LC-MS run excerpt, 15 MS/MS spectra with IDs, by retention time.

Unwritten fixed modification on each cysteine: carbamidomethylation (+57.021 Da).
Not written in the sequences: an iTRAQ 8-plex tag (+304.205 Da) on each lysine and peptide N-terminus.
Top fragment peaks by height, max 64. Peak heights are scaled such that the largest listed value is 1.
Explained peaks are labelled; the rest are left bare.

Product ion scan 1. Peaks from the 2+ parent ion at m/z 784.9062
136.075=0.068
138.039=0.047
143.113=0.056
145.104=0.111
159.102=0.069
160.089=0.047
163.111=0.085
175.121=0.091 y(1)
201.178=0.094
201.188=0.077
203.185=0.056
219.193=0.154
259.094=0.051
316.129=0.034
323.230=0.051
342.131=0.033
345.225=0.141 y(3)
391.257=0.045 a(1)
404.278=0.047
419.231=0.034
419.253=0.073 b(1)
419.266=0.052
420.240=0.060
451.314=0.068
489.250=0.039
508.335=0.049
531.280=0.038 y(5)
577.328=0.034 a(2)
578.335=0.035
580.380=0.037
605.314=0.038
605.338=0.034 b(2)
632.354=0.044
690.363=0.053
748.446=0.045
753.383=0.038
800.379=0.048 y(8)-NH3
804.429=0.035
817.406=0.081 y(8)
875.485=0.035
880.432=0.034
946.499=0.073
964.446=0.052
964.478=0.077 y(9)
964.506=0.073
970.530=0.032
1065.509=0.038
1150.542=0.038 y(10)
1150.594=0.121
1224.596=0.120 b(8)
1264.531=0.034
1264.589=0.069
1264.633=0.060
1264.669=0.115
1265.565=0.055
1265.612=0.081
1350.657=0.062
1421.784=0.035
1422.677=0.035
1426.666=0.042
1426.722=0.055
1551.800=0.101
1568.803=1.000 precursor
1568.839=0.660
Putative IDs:
* NWFQGTADAVR, 0.90
Molecular formula: C63[13C]7H105N20[15N]O20 | Intensity explained: 34%

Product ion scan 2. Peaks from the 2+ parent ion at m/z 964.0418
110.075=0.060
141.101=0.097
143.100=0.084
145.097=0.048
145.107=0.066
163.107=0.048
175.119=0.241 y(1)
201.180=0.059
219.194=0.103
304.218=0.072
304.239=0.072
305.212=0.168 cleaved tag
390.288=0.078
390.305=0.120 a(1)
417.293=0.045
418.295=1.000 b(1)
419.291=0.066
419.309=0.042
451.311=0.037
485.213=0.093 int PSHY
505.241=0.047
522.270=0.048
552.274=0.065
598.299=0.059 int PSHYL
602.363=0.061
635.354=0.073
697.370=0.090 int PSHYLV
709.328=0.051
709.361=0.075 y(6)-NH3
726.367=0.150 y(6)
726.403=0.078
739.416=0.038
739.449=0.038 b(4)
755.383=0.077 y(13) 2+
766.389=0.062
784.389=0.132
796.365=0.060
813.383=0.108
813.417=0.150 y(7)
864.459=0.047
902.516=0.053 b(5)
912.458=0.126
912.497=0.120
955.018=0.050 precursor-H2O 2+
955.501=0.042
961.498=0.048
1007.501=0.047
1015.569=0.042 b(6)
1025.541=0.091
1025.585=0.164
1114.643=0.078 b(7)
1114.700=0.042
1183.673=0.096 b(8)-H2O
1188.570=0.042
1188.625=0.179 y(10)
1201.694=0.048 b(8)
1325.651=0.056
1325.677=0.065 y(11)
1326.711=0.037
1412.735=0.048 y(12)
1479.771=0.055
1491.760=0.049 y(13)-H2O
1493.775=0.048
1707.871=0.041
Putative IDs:
* LPSHYLVSPPEIDR, 0.99
Molecular formula: C81[13C]7H139N22[15N]O25 | Intensity explained: 51%

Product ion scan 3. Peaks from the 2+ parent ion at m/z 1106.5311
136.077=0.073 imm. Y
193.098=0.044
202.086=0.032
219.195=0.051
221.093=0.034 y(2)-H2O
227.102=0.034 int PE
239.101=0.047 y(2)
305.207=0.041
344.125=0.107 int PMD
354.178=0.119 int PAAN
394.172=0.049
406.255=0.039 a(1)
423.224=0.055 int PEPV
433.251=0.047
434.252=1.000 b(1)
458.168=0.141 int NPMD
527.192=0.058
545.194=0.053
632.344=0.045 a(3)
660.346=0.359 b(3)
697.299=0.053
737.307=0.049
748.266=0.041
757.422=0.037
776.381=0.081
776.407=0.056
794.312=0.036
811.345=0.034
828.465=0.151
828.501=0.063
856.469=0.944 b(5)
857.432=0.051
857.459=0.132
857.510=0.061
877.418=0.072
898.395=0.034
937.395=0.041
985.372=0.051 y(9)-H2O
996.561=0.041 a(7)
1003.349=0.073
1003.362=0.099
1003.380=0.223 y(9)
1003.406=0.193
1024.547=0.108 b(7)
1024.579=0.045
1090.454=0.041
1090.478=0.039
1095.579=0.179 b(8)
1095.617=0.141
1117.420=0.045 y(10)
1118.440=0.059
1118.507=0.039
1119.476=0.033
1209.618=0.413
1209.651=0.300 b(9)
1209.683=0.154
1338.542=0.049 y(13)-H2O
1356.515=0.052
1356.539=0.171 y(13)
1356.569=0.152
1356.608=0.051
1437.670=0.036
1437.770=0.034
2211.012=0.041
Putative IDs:
* EPEPVPAANPMDNSGYGY, 0.90
Molecular formula: C90[13C]7H142N23[15N]O33S | Intensity explained: 58%

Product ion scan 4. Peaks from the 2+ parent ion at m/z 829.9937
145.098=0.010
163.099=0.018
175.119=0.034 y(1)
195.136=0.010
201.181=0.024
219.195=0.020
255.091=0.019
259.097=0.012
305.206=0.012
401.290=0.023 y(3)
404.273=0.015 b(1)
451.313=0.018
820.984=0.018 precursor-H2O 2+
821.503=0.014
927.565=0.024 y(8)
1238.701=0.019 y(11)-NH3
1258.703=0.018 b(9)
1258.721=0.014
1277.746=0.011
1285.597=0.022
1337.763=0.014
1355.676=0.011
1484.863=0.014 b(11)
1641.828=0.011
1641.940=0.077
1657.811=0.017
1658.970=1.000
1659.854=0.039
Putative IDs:
* VGRDNLIGEIIR, 0.90
Molecular formula: C65[13C]7H127N22[15N]O21 | Intensity explained: 11%

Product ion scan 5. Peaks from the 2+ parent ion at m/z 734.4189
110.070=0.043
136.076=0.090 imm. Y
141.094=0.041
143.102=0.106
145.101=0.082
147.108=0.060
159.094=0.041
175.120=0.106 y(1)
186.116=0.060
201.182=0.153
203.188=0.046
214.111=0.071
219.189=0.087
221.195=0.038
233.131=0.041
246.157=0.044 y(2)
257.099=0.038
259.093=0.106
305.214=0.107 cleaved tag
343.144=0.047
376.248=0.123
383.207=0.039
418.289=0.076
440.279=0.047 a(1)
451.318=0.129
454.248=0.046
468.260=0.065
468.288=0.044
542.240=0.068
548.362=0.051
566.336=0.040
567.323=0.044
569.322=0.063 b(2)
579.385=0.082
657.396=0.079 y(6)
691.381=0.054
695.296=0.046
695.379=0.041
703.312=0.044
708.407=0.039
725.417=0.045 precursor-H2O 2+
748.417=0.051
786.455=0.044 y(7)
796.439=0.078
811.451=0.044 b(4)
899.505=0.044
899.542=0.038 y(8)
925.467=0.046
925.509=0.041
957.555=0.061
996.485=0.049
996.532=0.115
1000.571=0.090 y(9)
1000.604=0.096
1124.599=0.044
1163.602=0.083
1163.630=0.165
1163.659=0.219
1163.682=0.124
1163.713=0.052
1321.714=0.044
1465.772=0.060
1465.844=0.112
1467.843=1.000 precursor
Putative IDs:
* YTLEINALAR, 0.90
Molecular formula: C59[13C]7H110N17[15N]O19 | Intensity explained: 33%

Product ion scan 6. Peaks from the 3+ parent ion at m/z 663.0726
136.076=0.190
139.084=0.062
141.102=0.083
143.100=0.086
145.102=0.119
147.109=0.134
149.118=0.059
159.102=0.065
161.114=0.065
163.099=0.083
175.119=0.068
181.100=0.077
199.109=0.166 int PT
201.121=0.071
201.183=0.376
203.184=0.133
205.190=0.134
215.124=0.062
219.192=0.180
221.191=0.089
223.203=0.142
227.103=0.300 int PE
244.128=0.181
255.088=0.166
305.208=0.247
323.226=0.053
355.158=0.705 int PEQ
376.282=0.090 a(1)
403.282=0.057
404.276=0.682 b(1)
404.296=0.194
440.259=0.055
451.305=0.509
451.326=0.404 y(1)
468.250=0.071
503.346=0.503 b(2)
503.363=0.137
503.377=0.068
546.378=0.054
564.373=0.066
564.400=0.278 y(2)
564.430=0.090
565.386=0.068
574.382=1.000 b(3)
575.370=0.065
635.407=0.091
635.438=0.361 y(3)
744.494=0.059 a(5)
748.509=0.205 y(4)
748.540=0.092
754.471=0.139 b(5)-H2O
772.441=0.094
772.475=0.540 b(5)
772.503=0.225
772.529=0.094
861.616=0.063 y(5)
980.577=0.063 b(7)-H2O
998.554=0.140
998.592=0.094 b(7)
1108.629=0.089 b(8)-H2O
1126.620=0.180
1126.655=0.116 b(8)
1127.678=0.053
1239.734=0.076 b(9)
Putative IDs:
* VVAPTPEQIIAIK, 0.99
Molecular formula: C78[13C]14H159N21[15N]2O24 | Intensity explained: 53%

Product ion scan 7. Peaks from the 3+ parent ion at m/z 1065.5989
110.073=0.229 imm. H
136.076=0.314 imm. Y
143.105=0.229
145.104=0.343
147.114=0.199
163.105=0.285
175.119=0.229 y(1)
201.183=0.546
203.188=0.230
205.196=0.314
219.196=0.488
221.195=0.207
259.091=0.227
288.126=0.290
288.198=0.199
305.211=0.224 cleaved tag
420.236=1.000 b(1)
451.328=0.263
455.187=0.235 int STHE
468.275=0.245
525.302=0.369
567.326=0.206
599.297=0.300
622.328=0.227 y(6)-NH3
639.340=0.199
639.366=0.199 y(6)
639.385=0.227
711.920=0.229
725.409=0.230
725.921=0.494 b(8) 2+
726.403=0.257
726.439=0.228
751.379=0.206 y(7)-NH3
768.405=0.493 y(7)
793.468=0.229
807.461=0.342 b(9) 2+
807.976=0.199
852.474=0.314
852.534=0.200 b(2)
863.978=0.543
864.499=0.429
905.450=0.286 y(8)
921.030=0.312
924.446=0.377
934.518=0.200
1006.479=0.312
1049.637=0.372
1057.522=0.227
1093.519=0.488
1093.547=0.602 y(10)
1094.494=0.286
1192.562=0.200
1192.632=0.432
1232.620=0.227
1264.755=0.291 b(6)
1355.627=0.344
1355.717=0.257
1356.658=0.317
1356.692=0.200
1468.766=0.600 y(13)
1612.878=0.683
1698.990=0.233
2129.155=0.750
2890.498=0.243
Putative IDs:
* DKPTLTGEYLIYVSTHENPGVPR, 0.99
Molecular formula: C130[13C]14H228N36[15N]2O43 | Intensity explained: 30%

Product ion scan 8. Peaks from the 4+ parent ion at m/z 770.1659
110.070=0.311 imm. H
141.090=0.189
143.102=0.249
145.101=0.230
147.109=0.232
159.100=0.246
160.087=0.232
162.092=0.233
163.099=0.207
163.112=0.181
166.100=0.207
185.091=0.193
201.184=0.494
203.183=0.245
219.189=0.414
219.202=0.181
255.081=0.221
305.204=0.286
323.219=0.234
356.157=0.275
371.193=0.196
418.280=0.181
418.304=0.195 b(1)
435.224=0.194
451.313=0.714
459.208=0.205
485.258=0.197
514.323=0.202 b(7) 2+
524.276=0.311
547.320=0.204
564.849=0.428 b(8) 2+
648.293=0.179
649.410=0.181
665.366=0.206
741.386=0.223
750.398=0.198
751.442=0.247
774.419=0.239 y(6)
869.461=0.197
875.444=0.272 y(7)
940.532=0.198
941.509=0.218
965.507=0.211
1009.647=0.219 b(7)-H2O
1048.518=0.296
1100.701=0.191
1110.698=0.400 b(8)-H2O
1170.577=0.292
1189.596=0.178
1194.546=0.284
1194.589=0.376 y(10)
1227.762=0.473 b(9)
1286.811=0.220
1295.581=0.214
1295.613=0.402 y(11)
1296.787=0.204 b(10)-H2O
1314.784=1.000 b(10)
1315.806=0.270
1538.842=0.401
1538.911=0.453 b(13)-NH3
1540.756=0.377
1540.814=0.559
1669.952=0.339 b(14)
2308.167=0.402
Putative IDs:
* LRPGVVTTVSPGSNITFGDTHLAMFR, 0.90
Molecular formula: C130[13C]7H221N38[15N]O39S | Intensity explained: 30%

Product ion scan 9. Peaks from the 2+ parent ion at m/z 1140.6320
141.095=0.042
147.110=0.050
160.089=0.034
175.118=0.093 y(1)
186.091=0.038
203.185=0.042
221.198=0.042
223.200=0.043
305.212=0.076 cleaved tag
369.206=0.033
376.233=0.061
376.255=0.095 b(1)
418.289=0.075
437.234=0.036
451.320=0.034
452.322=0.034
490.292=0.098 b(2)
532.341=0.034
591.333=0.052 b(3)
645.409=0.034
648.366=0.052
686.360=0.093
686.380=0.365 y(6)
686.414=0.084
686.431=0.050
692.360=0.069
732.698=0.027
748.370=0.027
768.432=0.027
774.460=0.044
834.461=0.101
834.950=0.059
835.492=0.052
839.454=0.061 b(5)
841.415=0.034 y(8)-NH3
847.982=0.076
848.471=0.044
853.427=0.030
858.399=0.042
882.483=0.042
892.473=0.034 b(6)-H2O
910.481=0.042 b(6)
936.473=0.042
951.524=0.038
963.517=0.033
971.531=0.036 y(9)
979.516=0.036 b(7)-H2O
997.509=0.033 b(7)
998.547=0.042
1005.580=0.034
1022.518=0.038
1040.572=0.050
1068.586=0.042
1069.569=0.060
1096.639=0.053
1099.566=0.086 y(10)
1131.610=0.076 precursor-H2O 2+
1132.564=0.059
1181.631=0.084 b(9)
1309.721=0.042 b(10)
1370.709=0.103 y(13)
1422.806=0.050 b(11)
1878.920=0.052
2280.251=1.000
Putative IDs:
* ANTTFASAIQIGDPVSIDR, 0.99
Molecular formula: C92[13C]7H162N27[15N]O33 | Intensity explained: 33%

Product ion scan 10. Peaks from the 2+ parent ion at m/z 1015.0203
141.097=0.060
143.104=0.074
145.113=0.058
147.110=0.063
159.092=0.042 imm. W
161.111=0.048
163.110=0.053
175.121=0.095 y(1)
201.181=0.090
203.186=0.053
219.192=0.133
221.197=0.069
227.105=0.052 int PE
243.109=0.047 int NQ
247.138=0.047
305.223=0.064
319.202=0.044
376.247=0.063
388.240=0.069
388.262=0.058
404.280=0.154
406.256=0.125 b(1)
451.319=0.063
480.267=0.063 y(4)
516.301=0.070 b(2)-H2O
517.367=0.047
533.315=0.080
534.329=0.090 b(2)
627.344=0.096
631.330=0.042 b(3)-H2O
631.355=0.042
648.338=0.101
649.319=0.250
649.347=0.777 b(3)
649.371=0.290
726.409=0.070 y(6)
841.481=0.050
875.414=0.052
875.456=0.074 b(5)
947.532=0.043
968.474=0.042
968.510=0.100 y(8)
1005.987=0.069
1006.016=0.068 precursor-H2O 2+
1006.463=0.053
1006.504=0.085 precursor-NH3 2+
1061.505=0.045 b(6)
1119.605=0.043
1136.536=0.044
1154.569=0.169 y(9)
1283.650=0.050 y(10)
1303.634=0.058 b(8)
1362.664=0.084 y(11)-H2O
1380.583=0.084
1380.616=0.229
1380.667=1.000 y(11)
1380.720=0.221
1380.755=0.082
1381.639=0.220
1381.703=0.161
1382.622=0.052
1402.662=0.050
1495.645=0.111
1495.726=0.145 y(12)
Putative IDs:
* TQDPEWNQVFAFSR, 0.99
Molecular formula: C85[13C]7H133N24[15N]O27 | Intensity explained: 47%

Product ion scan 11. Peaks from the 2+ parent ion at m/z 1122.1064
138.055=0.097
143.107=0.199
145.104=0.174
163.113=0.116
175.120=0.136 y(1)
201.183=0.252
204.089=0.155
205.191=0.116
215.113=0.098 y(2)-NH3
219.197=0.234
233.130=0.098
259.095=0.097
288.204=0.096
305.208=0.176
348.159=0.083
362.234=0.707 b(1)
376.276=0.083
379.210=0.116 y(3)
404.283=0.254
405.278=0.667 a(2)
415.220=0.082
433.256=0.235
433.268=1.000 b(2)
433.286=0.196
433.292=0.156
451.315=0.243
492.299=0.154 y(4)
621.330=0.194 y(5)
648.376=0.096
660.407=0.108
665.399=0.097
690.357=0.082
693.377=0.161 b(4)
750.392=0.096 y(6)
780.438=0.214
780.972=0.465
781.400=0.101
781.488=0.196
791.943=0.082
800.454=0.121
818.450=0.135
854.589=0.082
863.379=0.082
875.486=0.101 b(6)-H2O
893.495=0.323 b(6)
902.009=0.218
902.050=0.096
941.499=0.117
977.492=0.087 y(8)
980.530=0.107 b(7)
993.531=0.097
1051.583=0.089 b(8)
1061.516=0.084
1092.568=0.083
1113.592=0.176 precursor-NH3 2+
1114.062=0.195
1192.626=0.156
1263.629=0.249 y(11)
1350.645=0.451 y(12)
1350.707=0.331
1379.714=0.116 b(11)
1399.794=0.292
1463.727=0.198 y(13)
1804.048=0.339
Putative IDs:
* GAPYSISATNLNEELFGR, 0.99
Molecular formula: C92[13C]7H155N26[15N]O32 | Intensity explained: 43%

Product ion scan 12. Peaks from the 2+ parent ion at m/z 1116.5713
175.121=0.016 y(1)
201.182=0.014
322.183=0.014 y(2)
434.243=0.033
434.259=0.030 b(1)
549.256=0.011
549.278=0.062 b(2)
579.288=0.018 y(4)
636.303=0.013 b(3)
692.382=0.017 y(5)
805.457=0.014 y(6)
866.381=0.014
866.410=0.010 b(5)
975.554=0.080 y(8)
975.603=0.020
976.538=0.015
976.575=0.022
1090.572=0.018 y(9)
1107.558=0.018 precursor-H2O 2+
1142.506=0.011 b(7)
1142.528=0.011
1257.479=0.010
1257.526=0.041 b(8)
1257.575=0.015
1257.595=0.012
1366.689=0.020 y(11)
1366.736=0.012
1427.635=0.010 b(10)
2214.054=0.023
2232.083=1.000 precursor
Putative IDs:
* EDSTEFEDGIIIQEFR, 0.99
Molecular formula: C91[13C]7H150N23[15N]O35 | Intensity explained: 87%

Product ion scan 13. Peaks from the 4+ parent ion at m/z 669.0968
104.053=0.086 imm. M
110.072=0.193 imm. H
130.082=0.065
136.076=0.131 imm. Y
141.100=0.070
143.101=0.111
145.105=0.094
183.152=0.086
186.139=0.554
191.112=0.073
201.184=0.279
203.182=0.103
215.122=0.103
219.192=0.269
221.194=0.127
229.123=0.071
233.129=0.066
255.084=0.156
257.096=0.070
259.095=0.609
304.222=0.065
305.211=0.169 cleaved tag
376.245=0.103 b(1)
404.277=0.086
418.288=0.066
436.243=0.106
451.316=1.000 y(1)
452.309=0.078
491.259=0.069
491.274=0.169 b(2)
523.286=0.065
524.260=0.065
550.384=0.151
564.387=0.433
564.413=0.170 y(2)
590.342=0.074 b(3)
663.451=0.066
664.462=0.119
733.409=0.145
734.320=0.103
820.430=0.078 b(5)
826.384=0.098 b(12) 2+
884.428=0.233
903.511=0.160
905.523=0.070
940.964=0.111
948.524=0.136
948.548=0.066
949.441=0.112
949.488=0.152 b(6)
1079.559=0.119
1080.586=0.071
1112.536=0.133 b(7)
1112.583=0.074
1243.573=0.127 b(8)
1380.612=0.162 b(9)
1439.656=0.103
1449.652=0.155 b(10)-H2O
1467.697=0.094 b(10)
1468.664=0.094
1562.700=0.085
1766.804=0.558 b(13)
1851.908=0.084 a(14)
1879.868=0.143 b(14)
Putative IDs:
* ADVTEEYMHSIADLMVLK, 0.99
Molecular formula: C104[13C]14H193N27[15N]2O36S2 | Intensity explained: 39%

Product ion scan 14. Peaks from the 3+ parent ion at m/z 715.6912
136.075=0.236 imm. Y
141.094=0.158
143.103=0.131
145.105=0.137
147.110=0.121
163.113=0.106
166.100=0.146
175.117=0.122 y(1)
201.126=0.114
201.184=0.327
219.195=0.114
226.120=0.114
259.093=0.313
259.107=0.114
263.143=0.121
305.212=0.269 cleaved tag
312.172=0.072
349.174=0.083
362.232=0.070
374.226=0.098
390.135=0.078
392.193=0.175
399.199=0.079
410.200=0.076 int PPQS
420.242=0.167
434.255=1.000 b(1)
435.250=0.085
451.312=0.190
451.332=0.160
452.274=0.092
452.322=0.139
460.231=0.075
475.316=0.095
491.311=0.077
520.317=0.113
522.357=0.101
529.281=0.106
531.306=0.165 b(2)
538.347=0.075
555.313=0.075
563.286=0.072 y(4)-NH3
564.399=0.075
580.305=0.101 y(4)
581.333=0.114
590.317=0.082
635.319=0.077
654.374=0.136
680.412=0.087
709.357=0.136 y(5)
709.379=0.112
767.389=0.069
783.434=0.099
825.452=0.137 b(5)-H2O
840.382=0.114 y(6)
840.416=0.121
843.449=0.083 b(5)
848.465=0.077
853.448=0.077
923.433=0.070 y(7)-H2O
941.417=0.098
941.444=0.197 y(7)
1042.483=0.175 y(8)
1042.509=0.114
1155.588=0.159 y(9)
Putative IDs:
* EPPQSFLTTMEEYIR, 0.99
Molecular formula: C89[13C]7H149N22[15N]O30S | Intensity explained: 36%

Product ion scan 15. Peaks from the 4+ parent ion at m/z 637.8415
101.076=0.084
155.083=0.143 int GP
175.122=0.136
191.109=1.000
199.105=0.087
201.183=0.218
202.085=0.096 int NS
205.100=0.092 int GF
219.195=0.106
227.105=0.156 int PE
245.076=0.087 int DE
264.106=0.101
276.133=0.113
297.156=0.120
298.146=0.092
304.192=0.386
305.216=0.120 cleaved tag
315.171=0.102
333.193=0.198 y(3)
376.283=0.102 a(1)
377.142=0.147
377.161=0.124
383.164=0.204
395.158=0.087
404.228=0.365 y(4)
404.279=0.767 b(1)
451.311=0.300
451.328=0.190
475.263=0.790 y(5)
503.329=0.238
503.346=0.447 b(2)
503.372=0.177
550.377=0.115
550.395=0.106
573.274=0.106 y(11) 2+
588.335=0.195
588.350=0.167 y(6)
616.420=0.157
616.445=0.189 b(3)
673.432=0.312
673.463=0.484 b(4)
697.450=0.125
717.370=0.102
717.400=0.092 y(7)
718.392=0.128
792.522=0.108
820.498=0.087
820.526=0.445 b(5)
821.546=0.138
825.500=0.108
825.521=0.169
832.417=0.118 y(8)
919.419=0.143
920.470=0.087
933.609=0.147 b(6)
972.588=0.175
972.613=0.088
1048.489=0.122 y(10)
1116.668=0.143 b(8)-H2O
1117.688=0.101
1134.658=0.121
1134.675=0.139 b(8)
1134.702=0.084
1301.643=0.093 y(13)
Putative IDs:
* VVLGFLNSLVGPESDELAAASR, 0.99
Molecular formula: C106[13C]7H186N29[15N]O36 | Intensity explained: 46%

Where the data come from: Sample origin: Arachis hypogaea. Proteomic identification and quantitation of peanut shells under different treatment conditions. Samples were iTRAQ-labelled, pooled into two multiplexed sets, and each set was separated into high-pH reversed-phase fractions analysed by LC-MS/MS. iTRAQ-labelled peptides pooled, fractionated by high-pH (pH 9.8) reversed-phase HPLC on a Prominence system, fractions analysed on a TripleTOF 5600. The sample: run type: fraction series; material: shell; extract: high-pH reversed-phase peptide fraction; itraq channels: mixed treatment conditions. The digest was prepared with trypsin. Source instrument: TripleTOF 5600.